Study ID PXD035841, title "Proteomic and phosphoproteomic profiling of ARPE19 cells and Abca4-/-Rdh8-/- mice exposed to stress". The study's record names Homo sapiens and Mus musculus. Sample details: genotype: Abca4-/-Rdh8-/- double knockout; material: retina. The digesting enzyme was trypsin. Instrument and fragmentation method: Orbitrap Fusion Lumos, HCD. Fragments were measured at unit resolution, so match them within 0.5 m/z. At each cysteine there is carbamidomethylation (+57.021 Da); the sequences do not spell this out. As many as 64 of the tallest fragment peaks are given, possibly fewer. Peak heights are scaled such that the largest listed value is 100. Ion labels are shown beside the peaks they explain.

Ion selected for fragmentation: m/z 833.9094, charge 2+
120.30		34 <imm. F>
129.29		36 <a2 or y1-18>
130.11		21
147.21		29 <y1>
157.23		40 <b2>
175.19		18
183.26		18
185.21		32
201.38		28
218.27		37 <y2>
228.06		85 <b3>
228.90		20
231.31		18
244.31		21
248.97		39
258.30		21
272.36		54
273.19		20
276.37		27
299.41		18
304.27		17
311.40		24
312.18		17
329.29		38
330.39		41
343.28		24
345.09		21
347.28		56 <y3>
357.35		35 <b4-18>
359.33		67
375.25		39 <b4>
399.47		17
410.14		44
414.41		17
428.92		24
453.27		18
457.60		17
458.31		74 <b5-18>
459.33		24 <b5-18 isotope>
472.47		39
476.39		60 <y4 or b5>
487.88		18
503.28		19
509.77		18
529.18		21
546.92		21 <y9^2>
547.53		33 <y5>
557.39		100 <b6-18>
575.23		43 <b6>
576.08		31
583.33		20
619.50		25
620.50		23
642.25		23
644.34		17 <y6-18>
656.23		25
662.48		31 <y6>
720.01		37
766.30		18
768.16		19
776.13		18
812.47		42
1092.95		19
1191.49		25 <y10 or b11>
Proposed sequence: VGAFTVVCK(+43.01)DAEEAK
Probability: 0.90
Not ruled out: none
Modified residues: carbamylation on K9; Mass error: +0.6 ppm; Share of listed intensity explained: 42%; Backbone bonds with an ion: 9 of 14; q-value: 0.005; Protein: Aspartate aminotransferase, mitochondrial (Got2, P05202); Residues: 288-302; Order taken from the database: V1-G2, T5-V6, V7-K9, A11-E12